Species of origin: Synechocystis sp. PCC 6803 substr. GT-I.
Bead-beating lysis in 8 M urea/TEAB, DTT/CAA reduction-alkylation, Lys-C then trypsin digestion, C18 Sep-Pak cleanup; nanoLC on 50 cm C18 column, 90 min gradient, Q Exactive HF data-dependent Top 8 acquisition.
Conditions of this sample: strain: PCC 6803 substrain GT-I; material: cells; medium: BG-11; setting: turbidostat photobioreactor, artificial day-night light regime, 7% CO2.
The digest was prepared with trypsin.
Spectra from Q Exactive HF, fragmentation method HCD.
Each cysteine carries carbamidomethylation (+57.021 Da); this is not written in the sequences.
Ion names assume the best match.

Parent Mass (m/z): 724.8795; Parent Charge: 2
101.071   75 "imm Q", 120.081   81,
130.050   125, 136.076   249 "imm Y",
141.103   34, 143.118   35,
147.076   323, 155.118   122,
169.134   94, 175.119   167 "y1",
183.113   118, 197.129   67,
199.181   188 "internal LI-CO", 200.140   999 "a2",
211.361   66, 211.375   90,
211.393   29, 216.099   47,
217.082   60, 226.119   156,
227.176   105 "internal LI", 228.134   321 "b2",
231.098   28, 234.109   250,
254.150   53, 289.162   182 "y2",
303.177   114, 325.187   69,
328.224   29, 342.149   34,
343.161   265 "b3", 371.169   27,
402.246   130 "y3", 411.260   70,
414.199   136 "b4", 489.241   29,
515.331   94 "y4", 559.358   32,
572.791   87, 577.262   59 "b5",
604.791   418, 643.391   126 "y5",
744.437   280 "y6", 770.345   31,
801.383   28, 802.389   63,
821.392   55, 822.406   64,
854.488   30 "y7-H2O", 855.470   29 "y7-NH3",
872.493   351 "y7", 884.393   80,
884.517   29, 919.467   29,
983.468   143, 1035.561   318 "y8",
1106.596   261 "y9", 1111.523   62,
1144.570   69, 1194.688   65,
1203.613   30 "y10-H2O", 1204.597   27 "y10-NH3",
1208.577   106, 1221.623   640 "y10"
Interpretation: NIDAYQTQLINR
Certainty: 99%
PTMs: none | Calculated mass: 1447.7419 Da | Error: +1.7 ppm | Explained intensity: 59% | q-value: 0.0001 | Protein's organism: Synechocystis sp. | Observed mass: 1447.744 Da | Residues whose order the peaks leave open: N1-I2
Another precursor seems to contribute: AGLPQVNYM[+15.9949]GVER, charge 2, m/z 725.36; its peaks: y7 at 884.393 | y8 at 983.468 | y9 at 1111.523 | y10 at 1208.577